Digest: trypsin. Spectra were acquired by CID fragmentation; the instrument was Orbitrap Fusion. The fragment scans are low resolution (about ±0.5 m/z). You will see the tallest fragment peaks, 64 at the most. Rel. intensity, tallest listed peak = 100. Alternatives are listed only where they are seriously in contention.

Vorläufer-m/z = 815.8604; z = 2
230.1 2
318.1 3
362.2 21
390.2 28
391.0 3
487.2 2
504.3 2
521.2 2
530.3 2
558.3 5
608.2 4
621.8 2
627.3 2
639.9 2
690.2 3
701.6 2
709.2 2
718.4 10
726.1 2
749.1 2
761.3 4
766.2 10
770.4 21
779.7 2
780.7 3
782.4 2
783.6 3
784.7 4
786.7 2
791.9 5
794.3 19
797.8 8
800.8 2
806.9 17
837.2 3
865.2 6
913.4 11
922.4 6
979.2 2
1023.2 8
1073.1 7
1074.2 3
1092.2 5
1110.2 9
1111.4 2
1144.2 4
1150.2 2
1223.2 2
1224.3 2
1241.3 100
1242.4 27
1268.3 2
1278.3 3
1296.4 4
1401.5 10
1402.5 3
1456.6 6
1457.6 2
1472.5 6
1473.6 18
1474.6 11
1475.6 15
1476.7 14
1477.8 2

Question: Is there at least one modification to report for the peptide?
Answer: Yep: a TMT 6/10/11-plex tag on the N-terminus, carbamidomethylation on C1, carbamidomethylation on C4 and carbamidomethylation on C10.

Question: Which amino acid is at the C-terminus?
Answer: R, that is, arginine.

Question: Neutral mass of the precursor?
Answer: Evaluating 2 × (m/z − 1.00728) gives 1629.706 Da.

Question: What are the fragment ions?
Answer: 318.1 is y2-NH3, 362.2 is a1, 390.2 is b1, 487.2 is b2, 504.3 is y3-NH3, 521.2 is y3, 530.3 is a3, 558.3 is b3, 608.2 is y4, 690.2 is a4, 718.4 is b4, 766.2 is y6, 806.9 is parent-H2O++, 865.2 is b5, 913.4 is y7, 922.4 is b6, 1023.2 is b7, 1110.2 is b8, 1241.3 is y10, 1242.4 is y10 13C, 1296.4 is b9, 1456.6 is b10, 1457.6 is b10 13C

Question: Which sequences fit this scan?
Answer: {"[TMT6plex]-C[Carbamidomethyl]PAC[Carbamidomethyl]FGTSWC[Carbamidomethyl]R": "99%"}

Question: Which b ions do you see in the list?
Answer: b1, b2, b3, b4, b5, b6, b7, b8, b9 and b10.

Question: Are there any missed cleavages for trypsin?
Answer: No missed sites.